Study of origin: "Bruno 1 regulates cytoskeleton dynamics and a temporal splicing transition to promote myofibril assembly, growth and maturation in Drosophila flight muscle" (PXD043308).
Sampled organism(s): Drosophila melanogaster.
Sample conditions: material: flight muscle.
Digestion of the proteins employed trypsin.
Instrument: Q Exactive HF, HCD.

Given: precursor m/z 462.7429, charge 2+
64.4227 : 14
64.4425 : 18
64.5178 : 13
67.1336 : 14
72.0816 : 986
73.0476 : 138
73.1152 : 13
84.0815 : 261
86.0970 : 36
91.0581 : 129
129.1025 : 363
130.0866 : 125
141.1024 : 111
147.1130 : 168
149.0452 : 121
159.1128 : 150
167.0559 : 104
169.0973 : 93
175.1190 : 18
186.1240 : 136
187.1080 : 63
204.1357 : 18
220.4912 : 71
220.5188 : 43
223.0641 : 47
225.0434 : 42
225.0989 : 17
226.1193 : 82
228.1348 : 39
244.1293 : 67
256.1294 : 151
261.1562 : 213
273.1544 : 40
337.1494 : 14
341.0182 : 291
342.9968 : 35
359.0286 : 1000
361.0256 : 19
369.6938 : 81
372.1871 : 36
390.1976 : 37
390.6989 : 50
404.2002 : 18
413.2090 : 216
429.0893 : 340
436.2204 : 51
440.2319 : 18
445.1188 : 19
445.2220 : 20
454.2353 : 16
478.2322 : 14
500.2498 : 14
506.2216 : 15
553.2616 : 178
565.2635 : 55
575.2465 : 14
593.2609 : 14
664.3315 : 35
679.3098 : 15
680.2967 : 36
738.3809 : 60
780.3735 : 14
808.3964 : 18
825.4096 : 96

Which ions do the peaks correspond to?
* 147.1130 = y1
* 261.1562 = y2
* 390.1976 = y3
* 553.2616 = y4
* 738.3809 = y5
* 369.6938 = y5^2+
* 825.4096 = y6
* 413.2090 = y6^2+
* 187.1080 = b2
* 664.3315 = b5
* 129.1025 = y1-H2O
* 130.0866 = y1-NH3
* 244.1293 = y2-NH3
* 372.1871 = y3-H2O
* 404.2002 = y6-H2O^2+
* 169.0973 = b2-H2O
* 159.1128 = a2
* 454.2353 = precursor-NH3^2+
* 436.2204 = internal SK(+57.02)Y
* 478.2322 = internal K(+57.02)YE
* 565.2635 = internal SK(+57.02)YE
* 72.0816 = Imm-V
* 84.0815 = Imm-K-NH3

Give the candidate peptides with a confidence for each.
VSK(+57.02)YENK, 90%